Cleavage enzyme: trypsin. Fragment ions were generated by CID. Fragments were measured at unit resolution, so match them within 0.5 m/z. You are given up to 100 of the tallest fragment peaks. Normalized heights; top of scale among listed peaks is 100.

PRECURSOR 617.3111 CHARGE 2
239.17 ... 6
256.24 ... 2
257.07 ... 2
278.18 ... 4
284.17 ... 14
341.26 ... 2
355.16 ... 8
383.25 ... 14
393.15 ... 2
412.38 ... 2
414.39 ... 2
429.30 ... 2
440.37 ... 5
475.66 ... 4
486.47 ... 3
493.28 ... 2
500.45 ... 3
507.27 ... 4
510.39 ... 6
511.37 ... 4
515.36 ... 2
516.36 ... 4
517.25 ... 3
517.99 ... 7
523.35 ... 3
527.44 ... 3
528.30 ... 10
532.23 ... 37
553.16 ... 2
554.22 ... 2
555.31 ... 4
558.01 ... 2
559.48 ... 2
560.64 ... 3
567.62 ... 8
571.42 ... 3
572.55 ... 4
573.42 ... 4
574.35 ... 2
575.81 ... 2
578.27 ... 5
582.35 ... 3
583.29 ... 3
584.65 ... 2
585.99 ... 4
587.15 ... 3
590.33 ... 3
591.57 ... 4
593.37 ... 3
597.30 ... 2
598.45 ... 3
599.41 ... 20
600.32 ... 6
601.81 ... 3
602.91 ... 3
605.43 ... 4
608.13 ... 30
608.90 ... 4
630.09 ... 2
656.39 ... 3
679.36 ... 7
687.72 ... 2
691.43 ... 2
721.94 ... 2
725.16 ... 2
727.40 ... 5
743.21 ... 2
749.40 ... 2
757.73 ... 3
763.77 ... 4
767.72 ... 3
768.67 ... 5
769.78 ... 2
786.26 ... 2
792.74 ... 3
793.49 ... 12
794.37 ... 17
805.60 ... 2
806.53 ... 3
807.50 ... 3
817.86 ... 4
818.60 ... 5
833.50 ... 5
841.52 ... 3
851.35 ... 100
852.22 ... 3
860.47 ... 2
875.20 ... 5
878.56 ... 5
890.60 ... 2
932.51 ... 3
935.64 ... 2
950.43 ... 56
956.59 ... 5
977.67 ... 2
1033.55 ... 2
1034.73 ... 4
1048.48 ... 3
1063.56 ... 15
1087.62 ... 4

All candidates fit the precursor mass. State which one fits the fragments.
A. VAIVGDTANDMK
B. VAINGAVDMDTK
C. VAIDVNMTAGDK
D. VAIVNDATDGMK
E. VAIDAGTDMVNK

Answer: A

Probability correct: 99%
Peak assignments: a3 at 256.24, y2 at 278.18, b3 at 284.17, a4 at 355.16, b4 at 383.25, y3 at 393.15, a5 at 412.38, b5 at 440.37, y4 at 507.27, y10^2 at 532.23, b6 at 555.31, y11^2 at 567.62, y5 at 578.27, precursor-18^2 at 608.13, b7 at 656.39, y6 at 679.36, b8 at 727.40, y7 at 794.37, b9 at 841.52, y8 at 851.35, y8 13C at 852.22, y9-18 at 932.51, y9 at 950.43, y10 at 1063.56